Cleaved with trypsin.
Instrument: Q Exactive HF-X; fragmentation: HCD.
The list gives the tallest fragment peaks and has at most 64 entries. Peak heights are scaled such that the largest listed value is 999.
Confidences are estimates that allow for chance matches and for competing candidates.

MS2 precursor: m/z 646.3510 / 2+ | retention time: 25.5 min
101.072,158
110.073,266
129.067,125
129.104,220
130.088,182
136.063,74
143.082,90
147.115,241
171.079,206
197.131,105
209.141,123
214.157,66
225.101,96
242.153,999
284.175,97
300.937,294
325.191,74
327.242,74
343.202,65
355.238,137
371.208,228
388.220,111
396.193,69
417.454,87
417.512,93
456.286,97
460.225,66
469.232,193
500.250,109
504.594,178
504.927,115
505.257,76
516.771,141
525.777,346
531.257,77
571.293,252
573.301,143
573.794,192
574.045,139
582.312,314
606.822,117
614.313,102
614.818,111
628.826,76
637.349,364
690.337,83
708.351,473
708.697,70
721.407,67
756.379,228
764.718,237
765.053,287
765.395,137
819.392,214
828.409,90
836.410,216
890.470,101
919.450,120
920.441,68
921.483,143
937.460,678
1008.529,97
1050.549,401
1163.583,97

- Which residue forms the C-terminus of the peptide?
  Lysine, K.

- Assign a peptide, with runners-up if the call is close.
  GAILTQHAESHK
ID confidence: very strong, 99%

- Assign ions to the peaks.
  147.115 = y1 | 284.175 = y2 | 371.208 = y3 | 500.250 = y4 | 571.293 = y5 | 708.351 = y6 | 836.410 = y7 | 937.460 = y8 | 469.232 = y8++ | 1050.549 = y9 | 525.777 = y9++ | 582.312 = y10++ | 129.067 = b2 | 242.153 = b3 | 355.238 = b4 | 456.286 = b5 | 721.407 = b7 | 921.483 = b9 | 1008.529 = b10 | 573.301 = b11++ | 129.104 = y1-H2O | 130.088 = y1-NH3 | 690.337 = y6-H2O | 819.392 = y7-NH3 | 919.450 = y8-H2O | 920.441 = y8-NH3 | 460.225 = y8-H2O++ | 516.771 = y9-H2O++ | 101.072 = a2 | 214.157 = a3 | 327.242 = a4 | 637.349 = prec-H2O++ | 225.101 = int SH | 325.191 = int LTQ-H2O | 343.202 = int LTQ | 110.073 = immonium H

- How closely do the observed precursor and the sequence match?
  Error +15.0 ppm vs. calculated m/z 646.3413.

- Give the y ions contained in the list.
  y1, y2, y3, y4, y5, y6, y7, y8, y9 and y10.

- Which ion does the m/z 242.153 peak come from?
  m/z 242.153 = b3; the first 3 residues (GAI), charge 1+.